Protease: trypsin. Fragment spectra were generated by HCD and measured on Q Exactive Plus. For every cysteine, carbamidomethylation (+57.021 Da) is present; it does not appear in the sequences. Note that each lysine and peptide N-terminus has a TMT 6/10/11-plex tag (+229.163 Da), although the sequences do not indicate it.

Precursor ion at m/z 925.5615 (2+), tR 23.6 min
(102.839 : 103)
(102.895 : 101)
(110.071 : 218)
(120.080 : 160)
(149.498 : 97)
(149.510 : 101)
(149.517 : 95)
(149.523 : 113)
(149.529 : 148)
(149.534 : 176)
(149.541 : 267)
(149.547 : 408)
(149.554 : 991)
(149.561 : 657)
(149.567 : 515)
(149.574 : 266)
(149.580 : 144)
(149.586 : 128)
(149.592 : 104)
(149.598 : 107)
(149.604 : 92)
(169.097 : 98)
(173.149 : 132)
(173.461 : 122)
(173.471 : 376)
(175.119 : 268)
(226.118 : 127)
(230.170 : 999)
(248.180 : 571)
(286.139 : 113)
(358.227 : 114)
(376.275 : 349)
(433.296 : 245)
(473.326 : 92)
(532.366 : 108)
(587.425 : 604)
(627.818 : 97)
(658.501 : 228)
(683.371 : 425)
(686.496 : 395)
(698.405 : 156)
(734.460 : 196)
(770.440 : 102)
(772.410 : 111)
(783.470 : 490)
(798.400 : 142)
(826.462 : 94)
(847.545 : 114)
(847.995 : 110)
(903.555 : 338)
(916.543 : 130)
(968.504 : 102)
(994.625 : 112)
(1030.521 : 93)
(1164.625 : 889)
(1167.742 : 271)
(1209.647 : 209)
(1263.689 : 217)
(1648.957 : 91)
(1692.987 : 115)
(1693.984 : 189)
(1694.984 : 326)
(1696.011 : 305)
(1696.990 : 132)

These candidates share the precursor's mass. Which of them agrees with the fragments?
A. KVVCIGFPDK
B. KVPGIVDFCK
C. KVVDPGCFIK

The answer is B. Counting the matched b and y ions gives 5 for A, 8 for B and 5 for C.

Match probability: 0.98
Matched peaks:
230.170,cleaved tag
1164.625,y(8)
587.425,b(1)
683.371,y(3)
686.496,b(2)
376.275,y(1)
1167.742,b(7)
658.501,a(2)
1263.689,y(9)
120.080,Imm-F
798.400,y(4)